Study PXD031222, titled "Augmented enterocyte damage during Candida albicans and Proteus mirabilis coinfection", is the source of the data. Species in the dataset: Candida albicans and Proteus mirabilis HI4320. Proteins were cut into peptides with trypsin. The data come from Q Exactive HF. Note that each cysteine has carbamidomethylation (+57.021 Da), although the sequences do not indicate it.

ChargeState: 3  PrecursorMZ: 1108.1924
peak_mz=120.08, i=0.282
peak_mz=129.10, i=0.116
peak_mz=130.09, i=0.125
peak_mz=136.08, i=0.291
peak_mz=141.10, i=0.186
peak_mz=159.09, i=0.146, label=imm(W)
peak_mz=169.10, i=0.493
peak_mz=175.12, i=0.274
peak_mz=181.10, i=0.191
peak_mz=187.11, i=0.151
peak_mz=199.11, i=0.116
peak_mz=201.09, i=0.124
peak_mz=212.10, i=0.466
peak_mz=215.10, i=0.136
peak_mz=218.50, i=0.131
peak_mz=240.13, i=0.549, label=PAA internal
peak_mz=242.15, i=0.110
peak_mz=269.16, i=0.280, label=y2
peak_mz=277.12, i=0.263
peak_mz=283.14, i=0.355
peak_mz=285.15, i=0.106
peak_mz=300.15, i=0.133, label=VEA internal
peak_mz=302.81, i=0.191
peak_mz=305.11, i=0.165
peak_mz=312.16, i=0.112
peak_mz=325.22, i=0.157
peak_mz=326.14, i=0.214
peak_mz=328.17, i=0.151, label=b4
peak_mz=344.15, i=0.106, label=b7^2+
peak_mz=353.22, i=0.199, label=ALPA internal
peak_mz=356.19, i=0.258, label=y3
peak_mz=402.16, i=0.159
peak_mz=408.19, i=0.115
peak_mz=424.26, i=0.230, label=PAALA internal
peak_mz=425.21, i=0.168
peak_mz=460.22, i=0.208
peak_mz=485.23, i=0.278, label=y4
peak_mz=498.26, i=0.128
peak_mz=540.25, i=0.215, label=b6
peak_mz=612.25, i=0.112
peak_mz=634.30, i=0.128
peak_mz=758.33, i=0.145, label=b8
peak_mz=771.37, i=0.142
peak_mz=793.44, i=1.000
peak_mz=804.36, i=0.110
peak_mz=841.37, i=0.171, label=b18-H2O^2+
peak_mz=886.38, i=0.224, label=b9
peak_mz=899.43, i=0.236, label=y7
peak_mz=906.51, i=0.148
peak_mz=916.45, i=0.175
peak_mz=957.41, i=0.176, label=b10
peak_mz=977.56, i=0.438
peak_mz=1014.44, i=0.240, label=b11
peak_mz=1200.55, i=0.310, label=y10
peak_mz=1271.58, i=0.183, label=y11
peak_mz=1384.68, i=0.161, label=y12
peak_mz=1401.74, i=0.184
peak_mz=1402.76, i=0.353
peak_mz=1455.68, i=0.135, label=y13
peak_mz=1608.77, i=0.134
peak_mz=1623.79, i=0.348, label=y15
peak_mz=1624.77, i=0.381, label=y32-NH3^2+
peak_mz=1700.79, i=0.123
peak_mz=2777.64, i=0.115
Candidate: GGGRPDM[+15.9949]AQAGGTDVEALPAALASVDEWVESHL
Estimated confidence: 99%
Formula: C141H220N40O51S | Calculated mass: 3321.5572 Da | Intensity explained: 38% | Cleavages seen: 16 of 32 | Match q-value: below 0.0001 | Species: Proteus mirabilis | Precursor neutral mass: 3321.555 Da